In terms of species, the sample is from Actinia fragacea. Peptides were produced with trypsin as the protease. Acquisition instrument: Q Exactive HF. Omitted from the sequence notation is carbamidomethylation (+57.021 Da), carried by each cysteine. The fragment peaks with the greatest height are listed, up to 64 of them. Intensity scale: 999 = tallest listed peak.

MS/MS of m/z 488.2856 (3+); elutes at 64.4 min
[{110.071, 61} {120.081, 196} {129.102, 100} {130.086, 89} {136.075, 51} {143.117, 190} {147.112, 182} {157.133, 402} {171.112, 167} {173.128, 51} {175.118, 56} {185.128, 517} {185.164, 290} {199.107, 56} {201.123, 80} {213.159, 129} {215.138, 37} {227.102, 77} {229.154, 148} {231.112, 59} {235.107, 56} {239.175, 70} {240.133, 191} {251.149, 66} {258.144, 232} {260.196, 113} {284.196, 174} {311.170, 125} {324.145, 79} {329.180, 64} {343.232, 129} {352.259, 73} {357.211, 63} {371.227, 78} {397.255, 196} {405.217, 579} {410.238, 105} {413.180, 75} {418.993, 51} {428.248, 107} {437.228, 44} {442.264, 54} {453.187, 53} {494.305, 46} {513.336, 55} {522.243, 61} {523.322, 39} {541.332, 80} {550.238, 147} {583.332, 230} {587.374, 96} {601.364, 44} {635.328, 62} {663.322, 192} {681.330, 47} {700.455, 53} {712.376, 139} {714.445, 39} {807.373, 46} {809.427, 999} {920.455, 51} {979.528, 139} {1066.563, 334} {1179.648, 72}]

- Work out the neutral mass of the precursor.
  That works out to 1461.835 Da: (m/z − 1.00728) × 3.

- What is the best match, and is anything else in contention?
  IAVLSGIPEWHLK (prob. 0.99)

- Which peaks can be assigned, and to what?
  {"y1+": 147.112, "y2+": 260.196, "y3+": 397.255, "y4+": 583.332, "y5+": 712.376, "y6+": 809.427, "y6++": 405.217, "y8+": 979.528, "y9+": 1066.563, "y10+": 1179.648, "b2+": 185.128, "b3+": 284.196, "b6+": 541.332, "y1-H2O+": 129.102, "y1-NH3+": 130.086, "b6-H2O+": 523.322, "a2+": 157.133, "a6+": 513.336, "int. AV-CO": 143.117, "int. AV": 171.112, "int. LS-CO": 173.128, "int. VL-CO": 185.164, "int. PE-CO": 199.107, "int. LS": 201.123, "int. VL": 213.159, "int. PE": 227.102, "int. LSG-H2O": 240.133, "int. HL": 251.149, "int. LSG": 258.144, "int. WH": 324.145, "int. VLSG": 357.211, "int. AVLS": 371.227, "int. PEW": 413.180, "int. WHL": 437.228, "int. EWH": 453.187, "int. PEWH": 550.238, "int. PEWHL": 663.322, "immonium H": 110.071}

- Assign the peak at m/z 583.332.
  The annotation at m/z 583.332 is y4+, which stands for the last 4 residues (WHLK), charge 1+.

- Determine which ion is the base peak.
  m/z 809.427 = y6+; the last 6 residues (PEWHLK), charge 1+.

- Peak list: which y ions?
  y1, y2, y3, y4, y5, y6, y8, y9 and y10.